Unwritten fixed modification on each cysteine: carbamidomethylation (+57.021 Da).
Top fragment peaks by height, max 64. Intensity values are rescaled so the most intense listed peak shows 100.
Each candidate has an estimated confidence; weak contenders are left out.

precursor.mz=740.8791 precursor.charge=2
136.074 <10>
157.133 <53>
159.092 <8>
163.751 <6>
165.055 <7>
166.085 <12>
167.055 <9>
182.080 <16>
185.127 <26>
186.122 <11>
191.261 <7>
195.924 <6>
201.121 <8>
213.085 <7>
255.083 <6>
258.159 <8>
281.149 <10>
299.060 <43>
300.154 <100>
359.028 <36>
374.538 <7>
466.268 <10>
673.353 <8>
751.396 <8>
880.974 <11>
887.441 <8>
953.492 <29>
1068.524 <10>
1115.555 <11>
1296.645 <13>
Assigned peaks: 182.080 [y_1], 281.149 [y_2], 466.268 [y_4], 751.396 [y_7], 953.492 [y_9], 1068.524 [y_10], 1296.645 [y_12], 185.127 [b_2], 300.154 [b_3], 157.133 [a_2], 186.122 [internal GK], 136.074 [immonium Y]
Top candidate: LADLDTTDGLGKVY - 0.99
Mods: none | Precursor error: -1.4 ppm | Intensity explained: 59% | Cleavages seen: 8 of 13 | Order not fixed by the main ion series: L1-A2, D8-L10, G11-K12

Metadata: Digestion of the proteins employed chymotrypsin. Recorded with HCD fragmentation (instrument: Q Exactive).